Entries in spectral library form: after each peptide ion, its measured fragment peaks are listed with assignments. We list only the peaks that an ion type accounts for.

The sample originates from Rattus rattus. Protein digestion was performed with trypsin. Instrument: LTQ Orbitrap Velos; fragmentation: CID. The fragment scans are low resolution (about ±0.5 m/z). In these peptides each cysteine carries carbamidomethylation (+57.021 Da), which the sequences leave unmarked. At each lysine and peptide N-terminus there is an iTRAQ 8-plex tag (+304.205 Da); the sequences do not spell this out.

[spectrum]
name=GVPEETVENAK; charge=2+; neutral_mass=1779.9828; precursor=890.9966
         m/z        Abund   assignment
======================================
      362.29          380           b1
      363.33           29   b1 isotope
      433.32          611 a2 or y1-H2O
      451.34          110           y1
      461.32          634           b2
      462.32           69   b2 isotope
      522.36           41           y2
      636.40          115           y3
      687.54           71           b4
      747.51           29       y4-H2O
      748.52           35       y4-NH3
      765.57           70           y4
      816.52          107           b5
      817.48           32   b5 isotope
      864.55           50           y5
      899.56           43       b6-H2O
      917.57           24           b6
      965.67          127           y6
      998.59           36       b7-H2O
     1016.56          102           b7
     1017.68           40   b7 isotope
     1094.61           73           y7
     1145.65           85           b8
     1146.55           33   b8 isotope
     1223.75           24           y8
     1259.79           48           b9
     1260.78           37   b9 isotope
     1303.68           66       y9-NH3
     1304.72           25 y9-NH3 isotope
     1313.76           24      b10-NH3
     1320.71          999           y9
     1321.68          527   y9 isotope
     1330.72           96          b10
     1331.70           76  b10 isotope
     1419.87           39          y10
Posterior probability: 99%

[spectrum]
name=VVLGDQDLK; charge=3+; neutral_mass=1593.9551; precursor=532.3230
         m/z        Abund   assignment
======================================
      404.41          300   b1 or y4^2
      451.40          999           y1
      452.36          106   y1 isotope
      458.92           57         b6^2
      490.41          186         y6^2
      503.39          397           b2
      504.38           66   b2 isotope
      546.98          107         y7^2
      572.97          279         b8^2
      596.53           62         y8^2
      616.46          413           b3
      617.43           80   b3 isotope
      661.48           20       y3-H2O
      679.50          139           y3
      680.45           33   y3 isotope
      788.52           99           b5
      807.54           14           y4
      916.63           58           b6
      917.64           23   b6 isotope
      979.59           17           y6
Posterior probability: 99%

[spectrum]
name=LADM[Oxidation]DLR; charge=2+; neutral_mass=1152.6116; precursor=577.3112
         m/z        Abund   assignment
======================================
      175.11          112           y1
      271.06           94       y2-NH3
      288.26          999           y2
      418.44          117           b1
      419.39           14   b1 isotope
      550.24          114           y4
      551.36           15   y4 isotope
      604.54          179           b3
      605.56           16   b3 isotope
      866.54          113           b5
      867.66           32   b5 isotope
Posterior probability: 90%

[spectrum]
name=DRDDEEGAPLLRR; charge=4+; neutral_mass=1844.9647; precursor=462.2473
         m/z        Abund   assignment
======================================
      158.09          198       y1-NH3
      175.09          415           y1
      327.91          384         y5^2
      331.40          129           y2
      346.38          302         b3^2
      391.95          565         y7^2
      403.86          999         b4^2
      420.31          473           b1
      421.40           93   b1 isotope
      468.33          251         b5^2
      476.53          346        y12^3
      520.91          605         y9^2
      532.65          217         b6^2
      540.34          184       y4-NH3
      557.29           83           y4
      558.26          249 b2-H2O or b12^3
      561.10          632         b7^2
      578.51          212        y10^2
      596.88          555         b8^2
      654.46           78           y5
Posterior probability: 99%

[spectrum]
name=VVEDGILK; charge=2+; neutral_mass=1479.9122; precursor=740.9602
         m/z        Abund   assignment
======================================
      376.38          166           a1
      404.36          997           b1
      405.40           98   b1 isotope
      451.39          664           y1
      452.36           78   y1 isotope
      475.38           96           a2
      503.36          402           b2
      504.36           62   b2 isotope
      564.41          394           y2
      565.40           74   y2 isotope
      604.43           52           a3
      632.46          323           b3
      633.56           68   b3 isotope
      677.45           53           y3
      747.49          716           b4
      748.51          175   b4 isotope
      804.59          214           b5
      805.59           45   b5 isotope
      831.61           28       y5-H2O
      849.64          329           y5
      850.60           92   y5 isotope
      889.60           74           a6
      899.67           71       b6-H2O
      900.63           33 b6-H2O isotope
      917.58          434           b6
      918.57          178   b6 isotope
      960.60          134       y6-H2O
      978.64          362           y6
      979.58          133   y6 isotope
     1012.71           38       b7-H2O
     1030.64          436           b7
     1031.73          168   b7 isotope
     1059.71           55       y7-H2O
     1060.89           27 y7-H2O isotope
     1077.70          999           y7
     1078.66          430   y7 isotope
Posterior probability: 99%